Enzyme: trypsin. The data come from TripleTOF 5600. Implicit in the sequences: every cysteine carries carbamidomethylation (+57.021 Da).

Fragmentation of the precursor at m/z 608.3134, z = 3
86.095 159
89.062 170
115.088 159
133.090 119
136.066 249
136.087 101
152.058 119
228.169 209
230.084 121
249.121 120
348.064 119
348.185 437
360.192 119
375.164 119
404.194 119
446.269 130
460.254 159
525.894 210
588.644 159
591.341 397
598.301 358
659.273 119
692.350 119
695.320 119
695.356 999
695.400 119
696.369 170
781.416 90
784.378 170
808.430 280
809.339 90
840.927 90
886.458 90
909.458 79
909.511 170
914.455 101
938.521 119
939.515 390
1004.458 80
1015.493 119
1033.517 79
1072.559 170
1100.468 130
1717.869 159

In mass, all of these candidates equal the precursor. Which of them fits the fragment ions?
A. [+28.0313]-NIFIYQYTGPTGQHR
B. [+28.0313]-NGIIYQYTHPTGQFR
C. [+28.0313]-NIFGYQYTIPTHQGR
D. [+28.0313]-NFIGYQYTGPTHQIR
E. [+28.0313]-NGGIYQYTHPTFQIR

The answer is [+28.0313]-NIFGYQYTIPTHQGR, option C.

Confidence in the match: 90%
Ions assigned: {"86.095": "imm(L/I)", "115.088": "a1", "228.169": "a2", "348.185": "y6++", "460.254": "b4", "598.301": "y5", "695.356": "y6", "784.378": "y13++", "808.430": "y7", "840.927": "y14++", "914.455": "b7", "1015.493": "b8", "1072.559": "y9"}